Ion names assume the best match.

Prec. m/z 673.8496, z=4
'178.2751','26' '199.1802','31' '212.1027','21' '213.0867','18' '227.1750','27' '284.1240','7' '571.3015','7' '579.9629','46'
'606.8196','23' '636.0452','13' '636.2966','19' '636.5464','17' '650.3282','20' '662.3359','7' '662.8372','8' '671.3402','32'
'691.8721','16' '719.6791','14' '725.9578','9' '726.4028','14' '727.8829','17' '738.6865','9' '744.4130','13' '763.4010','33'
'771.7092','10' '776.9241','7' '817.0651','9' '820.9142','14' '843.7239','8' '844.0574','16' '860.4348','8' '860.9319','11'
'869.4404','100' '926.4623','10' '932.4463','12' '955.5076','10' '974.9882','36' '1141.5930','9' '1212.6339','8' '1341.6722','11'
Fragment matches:
1141.59: y_10
571.30: y_10^2+
1212.63: y_11
606.82: y_11^2+
1341.67: y_12
671.34: y_12^2+
727.88: y_13^2+
763.40: y_14^2+
820.91: y_15^2+
869.44: y_16^2+
579.96: y_16^3+
926.46: y_17^2+
974.99: y_18^2+
650.33: y_18^3+
860.43: y_24^3+
227.18: b_2
744.41: b_7
955.51: b_9
662.34: y_12-H2O^2+
860.93: y_16-NH3^2+
726.40: b_7-H2O
199.18: a_2
212.10: int PN
213.09: int PD
284.12: int PDA
662.84: y_12-H2O^2+ isotope
Leading candidate: ILLSSETPNPDAIEASNGTIQEHKK
Certainty: good
Alternative assignments: -
Monoisotopic mass: 2691.3715 Da
Error: -0.8 ppm
Explained intensity: 75%
From protein: DNA replication regulator SLD3 (SLD3, P53135)
Residues: 355-379
Taxon: Saccharomyces cerevisiae
Specificity: one end was not made by the enzyme
Order not shown by the fragments: L3-T7, S16-K25

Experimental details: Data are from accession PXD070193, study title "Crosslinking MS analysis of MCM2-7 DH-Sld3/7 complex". This one is from Saccharomyces cerevisiae. Conditions of this sample: run type: fraction series; material: purified MCM2-7 double hexamer-Sld3/Sld7 protein complex; treatment: BS3 crosslinking; dose: 5 mM BS3; extract: tryptic peptides, size exclusion enriched crosslinked peptides; fraction: SEC fraction 7. Enzymatic digestion was performed using trypsin. The instrument in this experiment was Orbitrap Fusion Lumos.